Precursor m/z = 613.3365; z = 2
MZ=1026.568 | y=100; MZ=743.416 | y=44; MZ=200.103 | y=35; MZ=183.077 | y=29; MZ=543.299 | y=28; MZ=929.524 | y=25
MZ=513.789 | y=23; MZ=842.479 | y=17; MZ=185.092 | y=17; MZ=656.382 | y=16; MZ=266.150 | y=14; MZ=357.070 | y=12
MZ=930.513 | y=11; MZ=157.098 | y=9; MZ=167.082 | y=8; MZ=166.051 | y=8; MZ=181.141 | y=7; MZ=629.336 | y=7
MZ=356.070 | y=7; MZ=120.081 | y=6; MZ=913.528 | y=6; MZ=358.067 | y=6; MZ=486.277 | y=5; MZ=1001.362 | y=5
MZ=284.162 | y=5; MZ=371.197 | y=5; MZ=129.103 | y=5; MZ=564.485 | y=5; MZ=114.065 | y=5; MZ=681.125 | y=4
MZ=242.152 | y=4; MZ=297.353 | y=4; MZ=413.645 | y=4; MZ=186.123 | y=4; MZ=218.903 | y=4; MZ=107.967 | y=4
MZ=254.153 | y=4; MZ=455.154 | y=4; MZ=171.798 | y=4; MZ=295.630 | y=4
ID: AQPSVSLGAAYR[+6.0201]
Reliability: 0.99
Monoisotopic mass: 1224.6558 Da | Precursor error: +2.1 ppm | Backbone bonds with an ion: 8 of 11 | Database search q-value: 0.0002 | Protein match: RNA-binding protein 14 (RBM14, Q96PK6) | Organism: Homo sapiens
Ions assigned:
157.098 → internal-PS-CO
167.082 → internal-PS-H2O
181.141 → y1
183.077 → b2-NH3
185.092 → internal-PS
200.103 → b2
242.152 → internal-LGA
266.150 → internal-PSV-H2O
284.162 → internal-PSV
486.277 → y4
513.789 → y10 2+
543.299 → y5
656.382 → y6
743.416 → y7
842.479 → y8
929.524 → y9
1026.568 → y10

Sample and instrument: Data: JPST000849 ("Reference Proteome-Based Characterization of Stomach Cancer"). The biological material was derived from Homo sapiens. Digestion was done with trypsin. Instrument used: Q Exactive. Fragmentation used: HCD.